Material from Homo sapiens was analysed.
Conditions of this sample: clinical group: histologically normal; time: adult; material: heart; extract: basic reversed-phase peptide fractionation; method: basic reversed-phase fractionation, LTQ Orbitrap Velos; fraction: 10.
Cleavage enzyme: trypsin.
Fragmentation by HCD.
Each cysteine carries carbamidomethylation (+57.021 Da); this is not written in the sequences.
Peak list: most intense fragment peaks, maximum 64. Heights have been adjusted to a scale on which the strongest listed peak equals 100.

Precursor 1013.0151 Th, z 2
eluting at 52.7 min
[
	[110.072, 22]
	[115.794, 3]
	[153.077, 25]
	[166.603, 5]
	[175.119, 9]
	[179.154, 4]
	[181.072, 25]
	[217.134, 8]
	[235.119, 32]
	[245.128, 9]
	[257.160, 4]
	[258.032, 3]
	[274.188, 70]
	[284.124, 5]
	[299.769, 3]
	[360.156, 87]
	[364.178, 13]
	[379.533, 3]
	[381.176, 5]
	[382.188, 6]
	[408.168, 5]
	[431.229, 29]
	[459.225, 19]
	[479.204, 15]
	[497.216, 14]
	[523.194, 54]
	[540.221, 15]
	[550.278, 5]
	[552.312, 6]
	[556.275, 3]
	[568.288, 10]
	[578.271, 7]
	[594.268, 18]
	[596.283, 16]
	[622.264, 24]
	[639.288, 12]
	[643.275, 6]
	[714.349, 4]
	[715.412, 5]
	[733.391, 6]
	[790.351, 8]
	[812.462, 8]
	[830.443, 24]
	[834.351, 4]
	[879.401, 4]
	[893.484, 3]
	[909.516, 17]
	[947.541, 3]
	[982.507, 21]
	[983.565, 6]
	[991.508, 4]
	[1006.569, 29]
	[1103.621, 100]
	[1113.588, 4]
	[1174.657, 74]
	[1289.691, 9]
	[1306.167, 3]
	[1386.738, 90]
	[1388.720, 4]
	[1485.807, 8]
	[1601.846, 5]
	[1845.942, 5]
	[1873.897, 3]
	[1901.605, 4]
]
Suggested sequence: [+43.0058]-HPFDVPDAPPPPNIVDVR, 99%
PTMs: carbamylation on the N-terminus
Formula: C92H137N25O27
Backbone bonds with an ion: 12 of 17
Protein match: Titin (TTN, Q8WZ42)
Protein positions: 21098-21115
Taxon: Homo sapiens
Precursor neutral mass: 2024.016 Da
Ions assigned:
175.119: y1
274.188: y2
715.412: y6
812.462: y7
909.516: y8
1006.569: y9
1103.621: y10
552.312: y10++
1174.657: y11
1289.691: y12
1386.738: y13
1485.807: y14
181.072: b1
540.221: b4
639.288: b5
257.160: y2-NH3
153.077: a1
217.134: internal PF-CO
245.128: internal PF
284.124: internal PDA
360.156: internal PFD
381.176: internal PDAP
459.225: internal PFDV
556.275: internal PFDVP
110.072: H immonium